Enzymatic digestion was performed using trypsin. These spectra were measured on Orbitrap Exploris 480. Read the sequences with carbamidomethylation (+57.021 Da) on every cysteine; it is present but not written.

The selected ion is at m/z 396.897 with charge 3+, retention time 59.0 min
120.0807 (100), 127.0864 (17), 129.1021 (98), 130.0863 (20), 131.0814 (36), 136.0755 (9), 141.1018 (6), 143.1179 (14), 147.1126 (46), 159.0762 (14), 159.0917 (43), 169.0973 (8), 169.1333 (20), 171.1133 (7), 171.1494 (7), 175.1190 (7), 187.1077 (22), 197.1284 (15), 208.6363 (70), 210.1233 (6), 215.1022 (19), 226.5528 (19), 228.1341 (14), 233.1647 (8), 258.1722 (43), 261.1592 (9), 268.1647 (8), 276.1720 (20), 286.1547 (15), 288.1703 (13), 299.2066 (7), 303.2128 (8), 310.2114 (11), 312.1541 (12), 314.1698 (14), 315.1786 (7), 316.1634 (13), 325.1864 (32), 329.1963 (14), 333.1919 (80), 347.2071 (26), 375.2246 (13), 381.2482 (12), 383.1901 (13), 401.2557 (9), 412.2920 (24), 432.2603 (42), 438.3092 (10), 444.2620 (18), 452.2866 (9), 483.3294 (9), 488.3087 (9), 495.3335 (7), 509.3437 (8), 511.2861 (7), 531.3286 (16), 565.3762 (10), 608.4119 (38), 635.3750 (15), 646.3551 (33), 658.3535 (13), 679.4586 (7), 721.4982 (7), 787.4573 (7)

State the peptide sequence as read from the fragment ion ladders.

The precursor's neutral mass is 1187.669 Da, given m/z 396.897 and charge 3+.

Beginning at water plus a proton (19.018), read the y ions from the C-terminus:
y1 147.1126: +128.0948 = K
y2 333.1919: +186.0793 = W
y3 432.2603: +99.0684 = V
y4 531.3286: +99.0683 = V
y5 646.3551: +115.0265 = D
From the final y ion to the full peptide (MH+): 542.32 = a gap, not read here

b series, read from the N-terminus, beginning at a proton (1.007):
b2 276.1720: +275.1647 = a gap that could be F + K
b3 347.2071: +71.0351 = A
b4 444.2620: +97.0549 = P
b6 658.3535: +214.0915 = a gap that could be D + V

Between the cleavages of b 444.2620 and y 646.3551, by the precursor mass: 99.07 = V

Partial sequence: <gap 275.1647>APVDVVWK.

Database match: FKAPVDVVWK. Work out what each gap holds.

- FK: calculated 275.163, observed 275.1647
The whole peptide comes to 1187.670 Da, against 1187.669 measured.

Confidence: 99%
Fragment annotation:
120.0807 Imm-F
129.1021 y1-H2O
333.1919 y2
147.1126 y1
159.0917 Imm-W
432.2603 y3
646.3551 y5
347.2071 b3
276.1720 b2
130.0863 y1-NH3
444.2620 b4
531.3286 y4
329.1963 b3-H2O
314.1698 internal-VDV
658.3535 b6
316.1634 y2-NH3
383.1901 internal-APVD
312.1541 internal-PVD
268.1647 internal-APV
315.1786 y2-H2O